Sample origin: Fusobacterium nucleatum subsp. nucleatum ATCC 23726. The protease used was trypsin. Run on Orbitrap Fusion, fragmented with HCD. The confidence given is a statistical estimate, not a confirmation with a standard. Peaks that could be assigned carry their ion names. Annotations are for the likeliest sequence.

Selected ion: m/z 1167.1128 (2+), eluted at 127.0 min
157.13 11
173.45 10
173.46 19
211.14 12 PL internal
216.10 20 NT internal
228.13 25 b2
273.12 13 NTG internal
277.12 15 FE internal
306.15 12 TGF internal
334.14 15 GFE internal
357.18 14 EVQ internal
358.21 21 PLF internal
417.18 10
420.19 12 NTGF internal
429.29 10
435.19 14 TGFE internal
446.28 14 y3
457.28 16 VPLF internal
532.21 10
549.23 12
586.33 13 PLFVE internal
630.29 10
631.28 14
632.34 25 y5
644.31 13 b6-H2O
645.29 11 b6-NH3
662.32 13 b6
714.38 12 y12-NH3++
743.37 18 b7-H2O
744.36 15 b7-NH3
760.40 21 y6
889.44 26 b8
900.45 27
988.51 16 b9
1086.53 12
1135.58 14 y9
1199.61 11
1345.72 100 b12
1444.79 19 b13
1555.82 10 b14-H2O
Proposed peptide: INTGFEVQVPLFVEQGEWIK
Probability correct: 0.99
Elemental formula: C110H165N25O31
Theoretical neutral mass: 2332.2103 Da
Error: +0.3 ppm
Cleavages seen: 10 of 19
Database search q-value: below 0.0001
Source protein: Elongation factor P (efp, Q8R5X5)
Location: 154-173
Organism: Fusobacterium nucleatum
Observed mass: 2332.211 Da
Stretches of unproven order: I1-N2, T3-E6, V7-Q8, P10-L11, G16-E17, W18-K20